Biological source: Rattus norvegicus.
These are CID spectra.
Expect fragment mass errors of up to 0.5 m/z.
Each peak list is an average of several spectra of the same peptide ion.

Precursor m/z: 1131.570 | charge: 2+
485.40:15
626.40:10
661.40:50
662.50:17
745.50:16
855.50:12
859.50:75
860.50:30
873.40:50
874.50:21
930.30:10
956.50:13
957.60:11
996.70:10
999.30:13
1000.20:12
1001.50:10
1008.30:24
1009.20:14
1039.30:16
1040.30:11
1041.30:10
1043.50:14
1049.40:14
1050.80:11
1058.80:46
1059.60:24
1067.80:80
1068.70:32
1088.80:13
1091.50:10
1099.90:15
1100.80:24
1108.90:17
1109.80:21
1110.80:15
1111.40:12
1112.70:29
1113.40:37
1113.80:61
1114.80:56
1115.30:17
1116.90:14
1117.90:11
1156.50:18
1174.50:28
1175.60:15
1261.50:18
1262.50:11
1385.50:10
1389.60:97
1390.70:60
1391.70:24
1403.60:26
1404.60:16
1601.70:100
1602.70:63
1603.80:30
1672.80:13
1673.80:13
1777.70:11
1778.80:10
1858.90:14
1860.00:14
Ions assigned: y6 (661.40); y8 +PD (873.40); y9 +K (1001.50); y13 (1403.60); y16 +PYN (1777.70); b8 (859.50); b9 +P (956.50); b10 +S (1043.50); b11 +M (1174.50); b12 +S (1261.50); b13 +K (1389.60); b15 +PD (1601.70); b16 +A (1672.80); b17 +W (1858.90); b20²⁺ +GVT (1058.80); b11-H2O (1156.50); y6 M+1 (662.50); b8 M+1 (860.50); y8 M+1 (874.50); b11 M+1 (1175.60); b12 M+1 (1262.50); b13 M+1 (1390.70); y13 M+1 (1404.60); b15 M+1 (1602.70); b16 M+1 (1673.80); y16 M+1 (1778.80); b17 M+1 (1860.00)
Peptide: IASGRPYNPSMSKPDAWGVTK, 99%
Calculated monoisotopic mass: 2261.1263 Da
Intensity explained: 53%